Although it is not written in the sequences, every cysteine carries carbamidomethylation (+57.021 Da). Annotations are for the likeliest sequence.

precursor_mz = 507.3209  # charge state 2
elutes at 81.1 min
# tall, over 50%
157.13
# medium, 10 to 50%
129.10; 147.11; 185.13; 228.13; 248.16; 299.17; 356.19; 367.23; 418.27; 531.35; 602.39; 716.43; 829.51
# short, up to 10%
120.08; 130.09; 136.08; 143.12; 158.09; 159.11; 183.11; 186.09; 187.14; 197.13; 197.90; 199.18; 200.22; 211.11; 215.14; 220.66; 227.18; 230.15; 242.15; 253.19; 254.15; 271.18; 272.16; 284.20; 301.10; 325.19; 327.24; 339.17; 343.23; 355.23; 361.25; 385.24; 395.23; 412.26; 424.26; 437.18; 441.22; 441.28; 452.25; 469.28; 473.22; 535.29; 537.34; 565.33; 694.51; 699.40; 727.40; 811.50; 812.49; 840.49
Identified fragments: 157.13: a2, 185.13: b2, 716.43: y7, 829.51: y8, 418.27: y4, 602.39: y6, 248.16: y2, 531.35: y5, 299.17: internal LNA, 228.13: internal LN, 356.19: internal NALG, 129.10: y1-18, 147.11: y1, 254.15: internal GLT-18, 199.18: internal LL-28, 699.40: y7-17, 361.25: y3, 230.15: y2-18, 186.09: internal NA, 130.09: y1-17, 242.15: internal ALG, 272.16: internal GLT, 158.09: internal NA-28, 812.49: y8-17, 215.14: internal LT, 227.18: internal LL, 284.20: internal LGL, 197.13: internal LT-18, 412.26: b4, 811.50: y8-18, 187.14: internal LT-28, 385.24: internal LGLT, 355.23: internal ALGL, 395.23: b4-17, 343.23: y3-18
Match: ALLNALGLTK
Confidence: 99%
Modifications: none
Formula: C46H84N12O13
Monoisotopic mass: 1012.6281 Da
Explained intensity: 82%
Bond coverage: 8 of 9
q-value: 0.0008
Neutral mass: 1012.627 Da
Residues whose order the peaks leave open: A1-L2

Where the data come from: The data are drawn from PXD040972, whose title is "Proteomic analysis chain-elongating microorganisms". Cell pellets lysed by bead beating in TEAB/NaDOC/B-PER, TCA precipitation, reduction, alkylation, trypsin digestion, HLB SPE; nanoLC C18 (EASY-nLC 1200) with Q Exactive Plus Orbitrap, DDA top 10, label-free quantification. Conditions of this sample: organism: Clostridium kluyveri-dominated enrichment culture; material: cell pellet; medium: mineral medium. Enzyme used for proteolysis: trypsin. How were the ions fragmented? By HCD.